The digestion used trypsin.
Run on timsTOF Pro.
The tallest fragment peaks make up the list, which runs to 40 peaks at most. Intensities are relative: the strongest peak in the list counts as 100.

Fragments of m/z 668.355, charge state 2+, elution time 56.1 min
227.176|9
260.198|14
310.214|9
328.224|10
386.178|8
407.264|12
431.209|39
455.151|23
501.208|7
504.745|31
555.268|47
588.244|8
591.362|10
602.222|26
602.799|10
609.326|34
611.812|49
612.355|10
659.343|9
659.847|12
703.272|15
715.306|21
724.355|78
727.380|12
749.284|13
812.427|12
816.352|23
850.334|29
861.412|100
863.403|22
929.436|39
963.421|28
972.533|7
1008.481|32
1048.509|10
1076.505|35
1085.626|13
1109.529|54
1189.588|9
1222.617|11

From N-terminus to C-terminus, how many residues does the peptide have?
A total of 11 residues.

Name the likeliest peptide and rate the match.
ILTFHDSDFLK
Conf.: high, 99%

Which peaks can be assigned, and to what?
260.20,y2
407.26,y3
609.33,y5
724.36,y6
861.41,y7
431.21,y7²⁺
1008.48,y8
504.75,y8²⁺
1109.53,y9
555.27,y9²⁺
1222.62,y10
611.81,y10²⁺
227.18,b2
328.22,b3
612.36,b5
727.38,b6
929.44,b8
1076.51,b9
1189.59,b10
602.80,y10-H2O²⁺
310.21,b3-H2O
1048.51,a9
659.34,parent-H2O²⁺
659.85,parent-NH3²⁺
455.15,int. HDSD
501.21,int. TFHD